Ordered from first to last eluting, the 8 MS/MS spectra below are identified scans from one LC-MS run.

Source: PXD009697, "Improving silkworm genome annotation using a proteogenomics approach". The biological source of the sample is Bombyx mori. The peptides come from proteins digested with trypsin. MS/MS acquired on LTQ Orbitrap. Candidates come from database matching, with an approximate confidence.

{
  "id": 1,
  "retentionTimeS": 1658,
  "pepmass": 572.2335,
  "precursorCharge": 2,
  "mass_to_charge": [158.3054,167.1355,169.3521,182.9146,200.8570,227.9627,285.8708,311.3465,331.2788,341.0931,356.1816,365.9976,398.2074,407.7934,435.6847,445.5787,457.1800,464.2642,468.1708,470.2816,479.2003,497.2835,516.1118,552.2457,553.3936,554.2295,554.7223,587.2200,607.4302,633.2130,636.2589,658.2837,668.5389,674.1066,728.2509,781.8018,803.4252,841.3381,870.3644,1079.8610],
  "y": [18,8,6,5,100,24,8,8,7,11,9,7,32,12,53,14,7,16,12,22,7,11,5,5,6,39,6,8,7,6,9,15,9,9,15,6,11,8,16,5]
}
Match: EGSPDC[+58.0055]VLEH
Estimated probability: 90%
Other candidates: none close
Fragment ions: y7^2 = 435.6847, b5-H2O = 468.1708, y8^2 = 479.2003, y5 = 658.2837, b7-H2O = 728.2509, b8-H2O = 841.3381, y7 = 870.3644

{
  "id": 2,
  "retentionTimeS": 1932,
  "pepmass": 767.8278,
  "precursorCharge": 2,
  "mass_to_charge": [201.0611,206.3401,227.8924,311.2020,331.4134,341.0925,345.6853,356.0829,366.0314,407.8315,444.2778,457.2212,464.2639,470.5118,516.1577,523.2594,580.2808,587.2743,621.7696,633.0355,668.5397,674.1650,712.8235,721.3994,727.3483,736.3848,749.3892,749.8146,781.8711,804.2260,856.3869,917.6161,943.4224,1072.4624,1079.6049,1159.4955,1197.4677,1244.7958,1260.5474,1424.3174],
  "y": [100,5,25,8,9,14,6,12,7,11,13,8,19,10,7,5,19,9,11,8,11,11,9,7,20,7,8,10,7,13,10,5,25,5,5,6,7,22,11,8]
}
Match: IC[+58.0055]TSESEFGNAYR
Estimated probability: 90%
Other candidates: none close
Fragment ions: y4 = 523.2594, y5 = 580.2808, y11-H2O^2 = 621.7696, y6 = 727.3483, y7 = 856.3869, y8 = 943.4224, y9 = 1072.4624, y10 = 1159.4955, b11 = 1197.4677, y11 = 1260.5474

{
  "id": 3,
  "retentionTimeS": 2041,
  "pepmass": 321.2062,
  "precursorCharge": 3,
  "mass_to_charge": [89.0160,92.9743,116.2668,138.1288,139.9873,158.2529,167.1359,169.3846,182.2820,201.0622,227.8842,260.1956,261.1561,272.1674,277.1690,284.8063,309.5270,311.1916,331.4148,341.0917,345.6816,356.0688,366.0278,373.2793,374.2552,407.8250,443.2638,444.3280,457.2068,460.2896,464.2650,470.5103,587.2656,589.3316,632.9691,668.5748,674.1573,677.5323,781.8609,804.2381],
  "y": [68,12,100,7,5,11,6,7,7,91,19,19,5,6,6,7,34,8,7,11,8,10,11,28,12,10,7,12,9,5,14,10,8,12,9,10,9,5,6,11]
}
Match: IFLSQLLK
Estimated probability: 85%
Other candidates: none close
Fragment ions: y2 = 260.1956, b2 = 261.1561, y3 = 373.2793, b4-H2O = 443.2638, b5 = 589.3316

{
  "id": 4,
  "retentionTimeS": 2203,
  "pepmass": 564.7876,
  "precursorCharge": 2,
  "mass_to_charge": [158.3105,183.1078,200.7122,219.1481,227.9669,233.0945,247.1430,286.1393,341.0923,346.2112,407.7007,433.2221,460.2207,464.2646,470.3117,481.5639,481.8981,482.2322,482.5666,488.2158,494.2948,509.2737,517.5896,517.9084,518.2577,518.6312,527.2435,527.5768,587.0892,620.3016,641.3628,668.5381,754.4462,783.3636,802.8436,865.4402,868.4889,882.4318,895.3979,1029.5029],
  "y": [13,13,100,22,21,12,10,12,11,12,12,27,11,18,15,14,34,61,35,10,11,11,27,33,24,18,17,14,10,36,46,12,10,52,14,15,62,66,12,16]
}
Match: VC[+58.0055]NIFTVFK
Estimated probability: 90%
Other candidates: none close
Fragment ions: a2 = 233.0945, a4 = 460.2207, b4 = 488.2158, y4 = 494.2948, y5 = 641.3628, y6 = 754.4462, y7 = 868.4889, y8 = 1029.5029

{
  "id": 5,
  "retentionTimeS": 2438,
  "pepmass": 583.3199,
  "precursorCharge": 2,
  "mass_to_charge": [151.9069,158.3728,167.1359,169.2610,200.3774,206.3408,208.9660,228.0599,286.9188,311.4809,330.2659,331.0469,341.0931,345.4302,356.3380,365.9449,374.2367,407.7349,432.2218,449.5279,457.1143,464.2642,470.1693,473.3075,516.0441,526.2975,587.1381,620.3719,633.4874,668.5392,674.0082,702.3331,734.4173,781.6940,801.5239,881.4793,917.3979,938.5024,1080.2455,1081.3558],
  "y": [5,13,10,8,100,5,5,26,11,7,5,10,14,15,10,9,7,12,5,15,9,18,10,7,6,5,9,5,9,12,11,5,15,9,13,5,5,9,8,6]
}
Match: GGLGFNFVNIK
Estimated probability: 90%
Other candidates: none close
Fragment ions: y3 = 374.2367, b5 = 432.2218, y4 = 473.3075, y9^2 = 526.2975, y5 = 620.3719, y6 = 734.4173, y7 = 881.4793, y8 = 938.5024

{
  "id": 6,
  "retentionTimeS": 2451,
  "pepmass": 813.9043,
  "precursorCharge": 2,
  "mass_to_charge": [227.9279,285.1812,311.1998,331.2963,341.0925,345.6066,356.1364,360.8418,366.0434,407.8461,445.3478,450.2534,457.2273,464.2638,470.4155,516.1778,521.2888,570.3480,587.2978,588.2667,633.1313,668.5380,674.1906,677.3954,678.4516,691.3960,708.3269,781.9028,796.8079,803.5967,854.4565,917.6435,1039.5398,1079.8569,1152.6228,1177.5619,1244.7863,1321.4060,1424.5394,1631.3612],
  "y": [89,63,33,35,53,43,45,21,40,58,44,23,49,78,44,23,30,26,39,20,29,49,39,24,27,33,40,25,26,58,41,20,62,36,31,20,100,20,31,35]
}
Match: C[+58.0055]AELLNAYGIATTTK
Estimated probability: 90%
Other candidates: none close
Fragment ions: y4 = 450.2534, y5 = 521.2888, b5 = 588.2667, y7 = 691.3960, y8 = 854.4565, y10 = 1039.5398, y11 = 1152.6228, b11 = 1177.5619

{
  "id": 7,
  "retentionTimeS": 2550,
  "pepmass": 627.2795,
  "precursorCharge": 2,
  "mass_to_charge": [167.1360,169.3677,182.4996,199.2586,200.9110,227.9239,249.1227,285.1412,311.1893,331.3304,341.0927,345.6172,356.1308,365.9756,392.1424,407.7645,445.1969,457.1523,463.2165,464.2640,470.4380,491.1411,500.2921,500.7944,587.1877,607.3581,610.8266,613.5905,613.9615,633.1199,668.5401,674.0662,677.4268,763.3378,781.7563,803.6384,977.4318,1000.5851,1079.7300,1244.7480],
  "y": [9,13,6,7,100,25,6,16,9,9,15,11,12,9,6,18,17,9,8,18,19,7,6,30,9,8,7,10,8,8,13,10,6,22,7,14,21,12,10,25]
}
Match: FEDVYDYFR
Estimated probability: 90%
Other candidates: none close
Fragment ions: a2 = 249.1227, b3 = 392.1424, y5 = 763.3378, y7 = 977.4318

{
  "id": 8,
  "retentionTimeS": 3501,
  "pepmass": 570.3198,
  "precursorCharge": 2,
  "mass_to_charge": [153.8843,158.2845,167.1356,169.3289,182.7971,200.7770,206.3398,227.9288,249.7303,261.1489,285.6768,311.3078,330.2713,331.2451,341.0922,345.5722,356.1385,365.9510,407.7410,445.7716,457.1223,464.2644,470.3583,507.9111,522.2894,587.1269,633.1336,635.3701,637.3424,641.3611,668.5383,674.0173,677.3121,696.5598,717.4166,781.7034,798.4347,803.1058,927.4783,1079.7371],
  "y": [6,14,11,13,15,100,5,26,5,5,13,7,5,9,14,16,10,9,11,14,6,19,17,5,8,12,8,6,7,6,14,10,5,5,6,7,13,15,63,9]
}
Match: IVEYIVEFK
Estimated probability: 99%
Other candidates: none close
Fragment ions: y4 = 522.2894, y5 = 635.3701, b6 = 717.4166, y6 = 798.4347, y7 = 927.4783